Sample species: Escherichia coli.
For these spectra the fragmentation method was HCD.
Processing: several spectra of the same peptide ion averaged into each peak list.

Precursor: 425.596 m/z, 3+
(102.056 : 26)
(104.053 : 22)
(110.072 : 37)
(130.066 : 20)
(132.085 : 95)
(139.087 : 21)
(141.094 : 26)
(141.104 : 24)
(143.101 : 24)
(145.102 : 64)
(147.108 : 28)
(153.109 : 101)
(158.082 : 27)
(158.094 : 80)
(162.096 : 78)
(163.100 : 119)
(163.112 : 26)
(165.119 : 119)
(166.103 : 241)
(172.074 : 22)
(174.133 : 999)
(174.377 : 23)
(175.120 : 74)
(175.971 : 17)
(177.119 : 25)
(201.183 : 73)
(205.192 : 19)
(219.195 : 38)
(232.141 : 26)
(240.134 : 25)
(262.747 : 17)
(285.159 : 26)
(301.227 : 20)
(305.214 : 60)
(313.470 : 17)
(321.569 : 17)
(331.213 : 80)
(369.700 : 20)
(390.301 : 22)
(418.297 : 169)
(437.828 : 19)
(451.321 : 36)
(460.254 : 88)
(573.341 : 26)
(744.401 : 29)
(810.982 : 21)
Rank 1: [iTRAQ8plex]-ILGNIEVGR
P(correct): 99%
Modified residues: an iTRAQ 8-plex tag on the N-terminus | Molecular formula: C49[13C]7H99N16[15N]O16 | Monoisotopic mass: 1273.7661 Da | Backbone bonds with an ion: 7 of 8 | Protein match: Serine acetyltransferase (cysE, P0A9D4) | Species: Escherichia coli
Peak labels: y(1) at 175.120; y(2) at 232.141; y(3) at 331.213; y(4) at 460.254; y(5) at 573.341; y(7) at 744.401; b(1) at 418.297; y(1)-17 at 158.094; a(1) at 390.301; int LGN at 285.159; Imm-E at 102.056; intact tag at 305.214